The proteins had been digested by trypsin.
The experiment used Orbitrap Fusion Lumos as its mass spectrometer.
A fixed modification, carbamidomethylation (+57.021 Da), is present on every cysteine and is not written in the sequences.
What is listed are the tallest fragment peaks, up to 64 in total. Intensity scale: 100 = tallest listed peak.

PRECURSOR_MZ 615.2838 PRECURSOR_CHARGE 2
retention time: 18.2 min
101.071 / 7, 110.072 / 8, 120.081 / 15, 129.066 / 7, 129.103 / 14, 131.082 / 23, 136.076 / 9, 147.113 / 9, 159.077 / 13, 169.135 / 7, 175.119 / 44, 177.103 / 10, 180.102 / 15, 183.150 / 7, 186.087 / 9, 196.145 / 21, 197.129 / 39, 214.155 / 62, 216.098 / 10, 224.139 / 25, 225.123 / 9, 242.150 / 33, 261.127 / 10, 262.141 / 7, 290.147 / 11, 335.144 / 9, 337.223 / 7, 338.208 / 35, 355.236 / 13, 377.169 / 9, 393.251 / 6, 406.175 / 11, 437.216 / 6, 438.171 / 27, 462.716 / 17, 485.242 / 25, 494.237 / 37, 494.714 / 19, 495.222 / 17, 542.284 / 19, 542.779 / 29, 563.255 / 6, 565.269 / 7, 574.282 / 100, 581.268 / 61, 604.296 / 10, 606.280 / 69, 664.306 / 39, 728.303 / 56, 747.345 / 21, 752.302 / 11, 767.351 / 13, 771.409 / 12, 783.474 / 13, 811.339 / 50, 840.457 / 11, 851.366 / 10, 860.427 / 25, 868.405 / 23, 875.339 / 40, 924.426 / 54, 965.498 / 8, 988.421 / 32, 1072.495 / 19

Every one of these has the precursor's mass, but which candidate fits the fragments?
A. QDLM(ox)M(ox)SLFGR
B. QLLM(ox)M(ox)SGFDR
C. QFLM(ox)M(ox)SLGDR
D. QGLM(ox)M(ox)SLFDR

B: QLLM(ox)M(ox)SGFDR. Tally of matched b and y ions: 2 for A, 12 for B, 2 for C and 4 for D.

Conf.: high
Annotation: 175.119 is y1, 290.147 is y2, 437.216 is y3, 494.237 is y4, 581.268 is y5, 728.303 is y6, 875.339 is y7, 438.171 is y7²⁺, 988.421 is y8, 494.714 is y8²⁺, 242.150 is b2, 355.236 is b3, 563.255 is y5-H2O, 664.306 is y6-CH4SO, 811.339 is y7-CH4SO, 406.175 is y7-CH4SO²⁺, 924.426 is y8-CH4SO, 462.716 is y8-CH4SO²⁺, 224.139 is b2-H2O, 225.123 is b2-NH3, 337.223 is b3-H2O, 338.208 is b3-NH3, 485.242 is b4-NH3, 101.071 is a1, 214.155 is a2, 606.280 is prec-H2O²⁺, 261.127 is int. LM(ox), 120.081 is immonium F